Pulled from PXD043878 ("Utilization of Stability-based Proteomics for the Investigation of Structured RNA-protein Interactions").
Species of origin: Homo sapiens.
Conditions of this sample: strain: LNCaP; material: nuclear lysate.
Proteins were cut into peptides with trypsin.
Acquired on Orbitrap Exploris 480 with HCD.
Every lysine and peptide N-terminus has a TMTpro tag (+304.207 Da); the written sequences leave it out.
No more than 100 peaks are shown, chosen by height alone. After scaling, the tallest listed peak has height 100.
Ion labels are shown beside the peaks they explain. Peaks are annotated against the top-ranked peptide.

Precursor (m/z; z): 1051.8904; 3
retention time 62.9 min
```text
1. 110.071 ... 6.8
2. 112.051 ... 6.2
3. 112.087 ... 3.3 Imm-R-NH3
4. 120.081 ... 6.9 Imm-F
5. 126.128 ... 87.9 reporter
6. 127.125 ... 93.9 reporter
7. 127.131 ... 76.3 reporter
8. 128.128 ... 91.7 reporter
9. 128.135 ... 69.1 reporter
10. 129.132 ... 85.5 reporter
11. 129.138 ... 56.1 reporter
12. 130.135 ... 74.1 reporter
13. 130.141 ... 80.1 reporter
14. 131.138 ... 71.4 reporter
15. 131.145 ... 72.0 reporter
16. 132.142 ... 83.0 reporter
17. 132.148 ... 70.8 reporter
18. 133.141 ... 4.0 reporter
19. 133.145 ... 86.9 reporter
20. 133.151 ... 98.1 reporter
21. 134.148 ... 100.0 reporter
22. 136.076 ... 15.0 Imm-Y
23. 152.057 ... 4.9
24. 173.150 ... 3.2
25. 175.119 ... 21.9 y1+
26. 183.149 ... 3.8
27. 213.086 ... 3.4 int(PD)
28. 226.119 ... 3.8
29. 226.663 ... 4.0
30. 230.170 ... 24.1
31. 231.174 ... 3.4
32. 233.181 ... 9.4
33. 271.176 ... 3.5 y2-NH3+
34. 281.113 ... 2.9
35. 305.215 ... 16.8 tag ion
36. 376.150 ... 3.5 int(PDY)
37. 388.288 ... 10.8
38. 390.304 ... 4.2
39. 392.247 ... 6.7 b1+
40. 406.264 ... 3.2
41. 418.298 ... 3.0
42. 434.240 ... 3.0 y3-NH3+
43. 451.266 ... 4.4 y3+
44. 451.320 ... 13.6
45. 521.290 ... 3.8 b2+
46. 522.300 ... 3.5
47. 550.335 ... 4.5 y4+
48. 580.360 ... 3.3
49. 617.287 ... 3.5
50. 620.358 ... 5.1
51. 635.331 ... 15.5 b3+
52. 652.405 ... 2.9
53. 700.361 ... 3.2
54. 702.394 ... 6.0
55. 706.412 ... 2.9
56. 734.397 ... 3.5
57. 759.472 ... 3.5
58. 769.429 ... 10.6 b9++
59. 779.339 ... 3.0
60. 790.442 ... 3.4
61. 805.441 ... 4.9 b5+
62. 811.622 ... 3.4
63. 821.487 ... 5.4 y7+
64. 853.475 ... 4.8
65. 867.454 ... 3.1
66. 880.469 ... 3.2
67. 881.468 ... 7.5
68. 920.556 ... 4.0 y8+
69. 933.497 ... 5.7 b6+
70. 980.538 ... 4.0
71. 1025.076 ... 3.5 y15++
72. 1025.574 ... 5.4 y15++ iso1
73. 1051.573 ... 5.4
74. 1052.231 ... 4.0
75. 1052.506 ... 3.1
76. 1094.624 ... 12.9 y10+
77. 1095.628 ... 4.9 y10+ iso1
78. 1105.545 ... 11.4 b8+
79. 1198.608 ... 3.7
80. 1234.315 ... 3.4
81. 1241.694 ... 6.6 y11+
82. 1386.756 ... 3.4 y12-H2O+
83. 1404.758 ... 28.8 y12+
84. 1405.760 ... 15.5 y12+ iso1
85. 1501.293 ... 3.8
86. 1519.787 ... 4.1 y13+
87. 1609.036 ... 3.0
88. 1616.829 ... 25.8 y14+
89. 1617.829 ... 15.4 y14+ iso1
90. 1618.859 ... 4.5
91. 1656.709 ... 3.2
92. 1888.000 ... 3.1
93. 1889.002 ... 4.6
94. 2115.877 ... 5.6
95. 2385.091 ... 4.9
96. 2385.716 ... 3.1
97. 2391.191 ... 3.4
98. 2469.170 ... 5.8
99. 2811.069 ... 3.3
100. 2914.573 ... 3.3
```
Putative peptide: SENLGQGDKPDYFSSVATVVYLR (confident)
Modified residues: only the fixed ones
Molecular formula: C129[13C]14H223N31[15N]4O44
Monoisotopic mass: 3152.6639 Da
Share of listed intensity explained: 86%
Taxon: Homo sapiens
Order not fixed by the main ion series: L4-G5, G7-D8, A17-V19, Y21-L22